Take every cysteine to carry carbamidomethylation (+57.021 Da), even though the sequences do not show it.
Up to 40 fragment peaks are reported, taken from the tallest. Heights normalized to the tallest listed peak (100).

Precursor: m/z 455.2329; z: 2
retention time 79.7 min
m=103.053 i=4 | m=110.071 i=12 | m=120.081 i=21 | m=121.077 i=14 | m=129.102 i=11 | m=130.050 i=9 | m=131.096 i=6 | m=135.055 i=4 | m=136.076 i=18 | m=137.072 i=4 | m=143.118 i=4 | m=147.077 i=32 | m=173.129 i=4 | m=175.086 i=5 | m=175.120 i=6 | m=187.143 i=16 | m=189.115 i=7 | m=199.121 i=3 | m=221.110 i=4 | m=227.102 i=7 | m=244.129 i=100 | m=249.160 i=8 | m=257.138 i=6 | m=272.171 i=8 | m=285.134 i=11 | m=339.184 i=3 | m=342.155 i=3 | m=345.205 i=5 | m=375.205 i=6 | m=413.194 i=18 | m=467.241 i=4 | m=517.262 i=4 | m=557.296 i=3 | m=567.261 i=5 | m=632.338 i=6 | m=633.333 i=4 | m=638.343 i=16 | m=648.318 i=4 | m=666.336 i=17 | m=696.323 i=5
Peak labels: imm(H) at 110.071, imm(F) at 120.081, y1-NH3+ at 130.050, y1+ at 147.077, y2-NH3+ at 227.102, y2+ at 244.129, a2+ at 257.138, b2+ at 285.134, b3+ at 342.155, b4+ at 413.194, b6+ at 567.261, a7+ at 638.343, b7-H2O+ at 648.318, b7+ at 666.336
Candidates:
  HFGAPGVPQ (confidence 99%)
Molecular formula: C42H60N12O11
Bonds covered: 6 of 8
Measured neutral mass: 908.451 Da
Termini: one end was not made by the enzyme
Residues whose order the peaks leave open: H1-F2, P5-G6

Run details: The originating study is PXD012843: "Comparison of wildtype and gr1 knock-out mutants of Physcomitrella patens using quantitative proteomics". Organism: Physcomitrium patens. Sample conditions: material: protonema; treatment: high light; time: 1 h; mixed genotypes: wild type background (plastid roGFP2 sensor line) and gr1 knockout. Protease for the digest: trypsin. Data were collected with HCD fragmentation on Q Exactive.